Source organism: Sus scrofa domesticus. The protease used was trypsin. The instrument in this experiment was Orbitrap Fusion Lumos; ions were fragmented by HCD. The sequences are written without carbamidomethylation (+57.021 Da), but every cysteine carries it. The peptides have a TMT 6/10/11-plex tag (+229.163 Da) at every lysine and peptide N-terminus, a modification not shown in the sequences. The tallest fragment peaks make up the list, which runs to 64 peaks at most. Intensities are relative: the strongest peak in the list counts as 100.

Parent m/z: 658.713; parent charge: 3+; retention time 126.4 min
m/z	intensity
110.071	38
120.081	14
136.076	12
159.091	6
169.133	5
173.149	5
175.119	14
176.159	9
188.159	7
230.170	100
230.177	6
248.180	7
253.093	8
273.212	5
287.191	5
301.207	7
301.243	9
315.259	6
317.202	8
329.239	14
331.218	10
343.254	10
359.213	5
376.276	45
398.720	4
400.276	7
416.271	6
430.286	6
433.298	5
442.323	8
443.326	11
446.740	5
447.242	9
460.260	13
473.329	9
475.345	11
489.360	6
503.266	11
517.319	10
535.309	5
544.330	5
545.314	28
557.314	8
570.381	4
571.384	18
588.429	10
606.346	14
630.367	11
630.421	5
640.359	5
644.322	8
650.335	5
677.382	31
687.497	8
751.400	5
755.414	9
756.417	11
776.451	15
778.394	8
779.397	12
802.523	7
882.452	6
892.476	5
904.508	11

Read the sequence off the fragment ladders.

The neutral mass calculated from the precursor m/z 658.713 and charge 3+ is 1973.117 Da.

Start at 19.018 (water plus a proton) and follow the y series from the C-terminus:
y1 376.276: +357.258 = K(+229.16)
y2 475.345: +99.069 = V
y3 588.429: +113.084 = L/I
y4 687.497: +99.068 = V
y5 802.523: +115.026 = D
From the last y ion up to MH+: 1171.60 = a gap, left open

b series from the N-terminal end, starting value H+ (1.007):
b1 301.207: +300.200 = A with the terminal +229.16
b3 535.309: +234.102 = maybe A + Y, or F + S, or H + P; order not shown
b4 606.346: +71.037 = A
b5 677.382: +71.036 = A
b6 776.451: +99.069 = V
b7 904.508: +128.057 = Q

Given the precursor mass, the b ion at 904.508 and the y ion at 802.523 break bonds that are 268.10 apart: maybe H + M; order not shown

Combined: A<gap 234.102>AAVQ<gap 268.10>DVLVK. These steps give only the mass of each gap. Mass does not tell L from I, so L stands for either.

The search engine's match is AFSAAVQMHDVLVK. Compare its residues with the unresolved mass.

The gap of 234.102 is FS, calculated 234.100.
The gap of 268.10 is MH, calculated 268.099.
The whole peptide comes to 1973.117 Da, against 1973.117 measured.

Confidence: high, 99%
Ions assigned:
| m/z | ion |
|---|---|
| 110.071 | imm(H) |
| 120.081 | imm(F) |
| 230.170 | intact tag |
| 273.212 | a1 |
| 301.207 | b1 |
| 376.276 | y1 |
| 475.345 | y2 |
| 535.309 | b3 |
| 588.429 | y3 |
| 606.346 | b4 |
| 644.322 | b10^2+ |
| 677.382 | b5 |
| 687.497 | y4 |
| 755.414 | y12-17^2+ |
| 776.451 | b6 |
| 802.523 | y5 |
| 904.508 | b7 |